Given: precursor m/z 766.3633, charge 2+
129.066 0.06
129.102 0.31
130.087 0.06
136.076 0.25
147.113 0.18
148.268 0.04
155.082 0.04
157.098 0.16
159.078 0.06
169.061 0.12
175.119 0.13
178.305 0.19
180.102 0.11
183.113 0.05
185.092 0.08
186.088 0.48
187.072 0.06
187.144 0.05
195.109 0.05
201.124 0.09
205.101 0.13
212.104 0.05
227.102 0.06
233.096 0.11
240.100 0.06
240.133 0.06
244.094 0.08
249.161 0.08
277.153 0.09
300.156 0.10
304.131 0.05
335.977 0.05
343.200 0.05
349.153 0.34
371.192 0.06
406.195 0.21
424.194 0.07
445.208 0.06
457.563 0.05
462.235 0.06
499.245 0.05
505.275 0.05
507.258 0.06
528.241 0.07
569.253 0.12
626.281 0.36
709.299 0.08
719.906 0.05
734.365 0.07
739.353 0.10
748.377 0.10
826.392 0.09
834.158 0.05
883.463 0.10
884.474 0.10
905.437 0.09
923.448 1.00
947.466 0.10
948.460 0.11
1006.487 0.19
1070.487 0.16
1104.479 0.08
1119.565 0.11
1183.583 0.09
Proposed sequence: GQYLM[+15.9949]PSIGYGSN[+0.9840]K
Estimated confidence: 95%
Cleavages seen: 10 of 13
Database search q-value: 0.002
Observed mass: 1530.712 Da
Order not shown by the fragments: G1-Q2, G11-N13
Labelled peaks: y1-H2O (129.10), y1-NH3 (130.09), imm Y (136.08), y1 (147.11), internal-PS-CO (157.10), b2-NH3 (169.06), internal-SI-H2O (183.11), internal-PS (185.09), b2 (186.09), internal-SI (201.12), internal-YL-CO (249.16), internal-YL (277.15), b3 (349.15), y4 (406.20), internal-YLM[+15.9949] (424.19), b4-NH3 (445.21), b4 (462.24), y5 (569.25), y6 (626.28), precursor-CH4SO(2+) (734.37), y7 (739.35), y8 (826.39), y9-H2O (905.44), y9 (923.45), y10-CH4SO (1006.49), y10 (1070.49), y11-CH4SO (1119.57), y11 (1183.58)

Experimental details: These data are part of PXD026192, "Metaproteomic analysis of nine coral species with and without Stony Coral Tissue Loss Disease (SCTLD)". Sample details: organism: Pseudodiploria clivosa; material: coral nubbin (tissue with skeleton). Peptides were produced with trypsin as the protease. The instrument used was Orbitrap Fusion Lumos.